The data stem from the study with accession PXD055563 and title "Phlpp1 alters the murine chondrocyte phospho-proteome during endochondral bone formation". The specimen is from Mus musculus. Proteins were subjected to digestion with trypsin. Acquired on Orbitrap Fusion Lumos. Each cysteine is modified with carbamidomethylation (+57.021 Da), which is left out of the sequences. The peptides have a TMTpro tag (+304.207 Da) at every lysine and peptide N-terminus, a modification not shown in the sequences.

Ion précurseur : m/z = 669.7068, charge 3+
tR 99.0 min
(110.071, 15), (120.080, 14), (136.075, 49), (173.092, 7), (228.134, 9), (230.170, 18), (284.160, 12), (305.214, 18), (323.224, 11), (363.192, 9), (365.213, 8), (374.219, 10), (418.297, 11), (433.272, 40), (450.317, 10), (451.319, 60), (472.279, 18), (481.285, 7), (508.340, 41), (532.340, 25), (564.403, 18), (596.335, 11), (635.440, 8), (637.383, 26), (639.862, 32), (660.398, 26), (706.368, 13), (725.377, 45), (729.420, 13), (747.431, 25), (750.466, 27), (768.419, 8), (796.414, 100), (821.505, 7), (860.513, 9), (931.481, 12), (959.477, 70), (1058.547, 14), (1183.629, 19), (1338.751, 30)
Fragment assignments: 451.319: y1 +K; 508.340: y2 +G; 637.383: y3 +E; 750.466: y4 +L; 821.505: y5 +A; 433.272: b1 +Q; 596.335: b2 +Y; 725.377: b3 +E; 796.414: b4 +A; 959.477: b5 +Y; 1058.547: b6 +V; 768.419: a4; 931.481: a5; 228.134: internal VQ; 136.075: immonium Y; 305.214: tag ion
Top candidate: QYEAYVQALEGK (firm)
PTMs: only the fixed ones | Calculated monoisotopic mass: 2006.0970 Da | Intensity explained: 59% | Bond coverage: 11 of 11 | From protein: Pre-mRNA-splicing regulator WTAP (Wtap, Q9ER69) | Species: Mus musculus | Neutral mass: 2006.099 Da | Order taken from the database: none